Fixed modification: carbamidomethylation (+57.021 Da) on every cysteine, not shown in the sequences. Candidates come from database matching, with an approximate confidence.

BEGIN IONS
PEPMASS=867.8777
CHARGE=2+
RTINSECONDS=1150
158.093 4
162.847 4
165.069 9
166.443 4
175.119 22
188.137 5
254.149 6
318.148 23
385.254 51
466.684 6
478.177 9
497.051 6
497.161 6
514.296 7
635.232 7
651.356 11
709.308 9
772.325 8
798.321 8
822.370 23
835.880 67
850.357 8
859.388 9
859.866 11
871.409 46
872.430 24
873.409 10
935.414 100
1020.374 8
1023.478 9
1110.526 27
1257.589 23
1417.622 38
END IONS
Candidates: {"(+42.01)-M(+15.99)KCFSEENHEPLR": "90%"}
Molecular formula: C72H111N21O25S2 | Error: -5.4 ppm | Bond coverage: 8 of 12 | Protein: Vacuolar protein sorting-associated protein 35 (VPS35, Q96QK1) | Measured neutral mass: 1733.741 Da | Stretches of unproven order: M1-K2, E6-N8, P11-L12
Interpreted peaks: y1+ (175.119); y3+ (385.254); y4+ (514.296); y5+ (651.356); y8+ (1023.478); y9+ (1110.526); y10+ (1257.589); y11+ (1417.622); y11++ (709.308); b2+ (318.148); b3+ (478.177); y1-NH3+ (158.093); b2-CH4SO+ (254.149); b12-NH3++ (772.325); p-CH4SO++ (835.880)

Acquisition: In terms of species, the sample is from Homo sapiens. Sample conditions: run type: fraction series; strain: Jurkat; material: cell lysate; extract: ubiquitinated peptides (COFRADIC enrichment); method: Q Exactive. Enzyme: trypsin. Fragmentation was carried out by HCD.